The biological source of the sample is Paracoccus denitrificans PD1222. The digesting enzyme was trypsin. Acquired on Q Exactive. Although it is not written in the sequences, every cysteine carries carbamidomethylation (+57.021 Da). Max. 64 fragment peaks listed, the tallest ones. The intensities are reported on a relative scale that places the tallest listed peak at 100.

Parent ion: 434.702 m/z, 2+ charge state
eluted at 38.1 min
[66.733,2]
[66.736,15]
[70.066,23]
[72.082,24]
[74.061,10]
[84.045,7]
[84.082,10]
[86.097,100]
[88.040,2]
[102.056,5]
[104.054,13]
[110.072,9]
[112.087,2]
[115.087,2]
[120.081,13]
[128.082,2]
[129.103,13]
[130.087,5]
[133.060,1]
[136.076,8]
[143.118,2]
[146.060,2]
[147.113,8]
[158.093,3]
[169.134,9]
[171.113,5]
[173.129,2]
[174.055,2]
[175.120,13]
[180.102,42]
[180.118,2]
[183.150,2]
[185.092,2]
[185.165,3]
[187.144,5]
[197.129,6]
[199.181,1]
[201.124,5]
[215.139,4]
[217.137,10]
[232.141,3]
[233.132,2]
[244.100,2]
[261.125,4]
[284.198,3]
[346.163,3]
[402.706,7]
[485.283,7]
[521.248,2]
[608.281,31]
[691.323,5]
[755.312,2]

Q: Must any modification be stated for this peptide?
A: Yes. To be listed: oxidation on M2 and oxidation on M6.

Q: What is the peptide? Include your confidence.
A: LM[+15.9949]SQAM[+15.9949]R [good]

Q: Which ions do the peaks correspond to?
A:
- 84.045: imm Q-17
- 86.097: imm L/I
- 104.054: imm M
- 112.087: imm R-17
- 158.093: y1-17
- 175.120: y1
- 197.129: b2-64
- 233.132: a2
- 261.125: b2
- 402.706: precursor-64(2+)
- 521.248: y4
- 608.281: y5
- 755.312: y6

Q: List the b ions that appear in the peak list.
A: b2.